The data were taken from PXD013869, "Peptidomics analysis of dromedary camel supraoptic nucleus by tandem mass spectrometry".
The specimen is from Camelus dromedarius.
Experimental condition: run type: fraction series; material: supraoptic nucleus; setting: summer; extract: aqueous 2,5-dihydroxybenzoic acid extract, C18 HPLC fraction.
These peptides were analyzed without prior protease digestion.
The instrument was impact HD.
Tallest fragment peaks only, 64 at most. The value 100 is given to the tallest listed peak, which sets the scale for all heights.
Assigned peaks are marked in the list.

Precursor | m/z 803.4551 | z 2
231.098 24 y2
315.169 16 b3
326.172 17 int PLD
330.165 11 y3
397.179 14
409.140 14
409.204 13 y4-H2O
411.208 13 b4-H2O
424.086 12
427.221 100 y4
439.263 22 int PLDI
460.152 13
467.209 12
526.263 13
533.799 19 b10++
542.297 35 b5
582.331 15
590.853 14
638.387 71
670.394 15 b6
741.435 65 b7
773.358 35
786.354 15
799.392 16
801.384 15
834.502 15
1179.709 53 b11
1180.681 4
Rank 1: NLSNLKAPLDIPVPD
Chance of being right: 99%
Modified residues: none; Elemental formula: C72H120N18O23; Explained intensity: 59%; Bond coverage: 8 of 14; Protein match: Proteasome activator complex subunit 1 (Cadr_000005794, A0A5N4E175); Residues: 53-67; Taxon: Camelus dromedarius; Precursor neutral mass: 1604.896 Da; Order not shown by the fragments: N1-S3, N4-L5, P8-D10, P14-D15